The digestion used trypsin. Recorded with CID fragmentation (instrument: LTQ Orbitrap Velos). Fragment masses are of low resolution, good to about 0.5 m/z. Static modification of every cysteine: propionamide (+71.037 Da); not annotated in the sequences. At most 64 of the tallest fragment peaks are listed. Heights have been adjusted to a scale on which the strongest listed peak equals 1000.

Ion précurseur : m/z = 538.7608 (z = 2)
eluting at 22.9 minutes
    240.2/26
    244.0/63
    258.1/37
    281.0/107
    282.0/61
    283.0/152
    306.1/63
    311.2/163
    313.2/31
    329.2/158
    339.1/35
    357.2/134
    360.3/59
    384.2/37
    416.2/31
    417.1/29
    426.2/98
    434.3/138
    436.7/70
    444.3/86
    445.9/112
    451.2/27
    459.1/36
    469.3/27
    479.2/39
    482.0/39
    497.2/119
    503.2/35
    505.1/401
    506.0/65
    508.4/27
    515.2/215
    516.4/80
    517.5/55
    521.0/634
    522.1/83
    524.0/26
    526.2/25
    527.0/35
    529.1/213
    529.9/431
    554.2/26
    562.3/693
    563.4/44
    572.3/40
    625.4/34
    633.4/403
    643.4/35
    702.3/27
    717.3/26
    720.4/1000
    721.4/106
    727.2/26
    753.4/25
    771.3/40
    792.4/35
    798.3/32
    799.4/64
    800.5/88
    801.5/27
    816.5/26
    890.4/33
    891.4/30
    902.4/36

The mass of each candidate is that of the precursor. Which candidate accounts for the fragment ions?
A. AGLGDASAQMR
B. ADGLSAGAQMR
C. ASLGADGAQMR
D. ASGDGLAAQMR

Option B, ADGLSAGAQMR. Per candidate, the matched b and y ions number 8 for A, 20 for B, 13 for C and 8 for D.

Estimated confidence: 0.99
Fragment annotation: 244.0 -> b3, 306.1 -> y2, 329.2 -> a4, 339.1 -> b4-H2O, 357.2 -> b4, 426.2 -> b5-H2O, 434.3 -> y3, 444.3 -> b5, 445.9 -> y9^2+, 497.2 -> b6-H2O, 515.2 -> b6, 516.4 -> b6 13C, 529.9 -> p-H2O^2+, 554.2 -> b7-H2O, 562.3 -> y5, 563.4 -> y5 13C, 572.3 -> b7, 625.4 -> b8-H2O, 633.4 -> y6, 643.4 -> b8, 702.3 -> y7-H2O, 720.4 -> y7, 721.4 -> y7 13C, 753.4 -> b9-H2O, 771.3 -> b9, 816.5 -> y8-NH3, 890.4 -> y9, 902.4 -> b10